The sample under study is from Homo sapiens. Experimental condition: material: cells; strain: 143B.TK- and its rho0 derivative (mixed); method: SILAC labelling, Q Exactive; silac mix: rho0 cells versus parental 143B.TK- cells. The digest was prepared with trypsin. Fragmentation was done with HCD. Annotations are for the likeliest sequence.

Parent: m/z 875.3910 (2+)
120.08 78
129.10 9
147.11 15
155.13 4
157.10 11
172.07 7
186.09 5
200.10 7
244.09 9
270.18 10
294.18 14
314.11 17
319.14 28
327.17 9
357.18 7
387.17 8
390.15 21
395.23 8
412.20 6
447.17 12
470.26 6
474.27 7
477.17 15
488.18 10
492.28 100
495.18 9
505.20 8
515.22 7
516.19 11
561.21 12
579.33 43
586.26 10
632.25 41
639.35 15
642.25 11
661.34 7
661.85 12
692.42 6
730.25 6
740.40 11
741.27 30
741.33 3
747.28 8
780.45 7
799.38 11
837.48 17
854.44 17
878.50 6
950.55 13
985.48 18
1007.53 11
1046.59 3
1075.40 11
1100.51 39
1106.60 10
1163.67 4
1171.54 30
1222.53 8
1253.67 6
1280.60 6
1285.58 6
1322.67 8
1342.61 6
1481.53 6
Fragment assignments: {"immonium F": 120.08, "y(1)-H2O": 129.10, "y(1)": 147.11, "int. GN": 172.07, "int. NA": 186.09, "y(2)": 294.18, "int. FGN": 319.14, "b(3)-NH3": 390.15, "y(3)": 395.23, "b(4)-NH3": 447.17, "y(4)-H2O": 474.27, "y(4)": 492.28, "b(5)-NH3": 561.21, "b(6)-NH3": 632.25, "y(5)": 639.35, "y(6)": 740.40, "b(7)-NH3": 747.28, "y(7)": 854.44, "y(8)": 985.48, "y(9)": 1100.51, "y(10)": 1171.54, "y(11)": 1285.58, "y(12)": 1342.61}
Putative IDs:
1. QMFGNADMNTFPTFK isolated at M+1 - fairly confident, 85%
Molecular formula: C78H113N19O23S2 | Bond coverage: 12 of 14 | Protein match: ATP synthase peripheral stalk subunit F6, mitochondrial (ATP5PF, P18859) | Taxon: Homo sapiens | Order not shown by the fragments: Q1-F3